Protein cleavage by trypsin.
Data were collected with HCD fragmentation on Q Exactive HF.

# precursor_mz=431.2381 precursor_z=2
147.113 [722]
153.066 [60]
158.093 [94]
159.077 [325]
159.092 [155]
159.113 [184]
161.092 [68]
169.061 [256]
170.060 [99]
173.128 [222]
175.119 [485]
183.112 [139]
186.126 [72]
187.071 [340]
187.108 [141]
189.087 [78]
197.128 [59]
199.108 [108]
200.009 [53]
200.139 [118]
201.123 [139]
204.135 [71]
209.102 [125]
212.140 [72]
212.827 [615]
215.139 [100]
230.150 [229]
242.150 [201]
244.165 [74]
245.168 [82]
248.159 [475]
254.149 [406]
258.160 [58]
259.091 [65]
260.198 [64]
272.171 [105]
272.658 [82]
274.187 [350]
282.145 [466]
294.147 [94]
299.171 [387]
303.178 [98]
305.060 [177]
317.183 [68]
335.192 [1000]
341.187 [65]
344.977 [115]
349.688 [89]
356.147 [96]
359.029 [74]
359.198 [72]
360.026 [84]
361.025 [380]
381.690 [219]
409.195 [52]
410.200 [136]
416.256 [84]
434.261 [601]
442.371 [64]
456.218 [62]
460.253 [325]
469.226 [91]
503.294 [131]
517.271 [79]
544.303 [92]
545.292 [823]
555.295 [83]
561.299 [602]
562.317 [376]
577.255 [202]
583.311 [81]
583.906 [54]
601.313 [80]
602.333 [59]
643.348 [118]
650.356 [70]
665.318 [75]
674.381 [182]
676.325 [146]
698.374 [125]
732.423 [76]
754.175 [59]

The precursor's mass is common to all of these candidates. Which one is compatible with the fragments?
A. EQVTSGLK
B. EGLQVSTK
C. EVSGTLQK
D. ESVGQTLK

EGLQVSTK, labeled B.

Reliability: confident, 99%
Fragment assignments:
335.192 → y3
545.292 → y5-NH3
147.113 → y1
434.261 → y4
248.159 → y2
282.145 → b3-H2O
299.171 → int(GLQ)
562.317 → y5
187.071 → b2
159.077 → a2
169.061 → b2-H2O
230.150 → y2-H2O
410.200 → b4-H2O
544.303 → y5-H2O
272.658 → y5-H2O++
732.423 → y7
317.183 → y3-H2O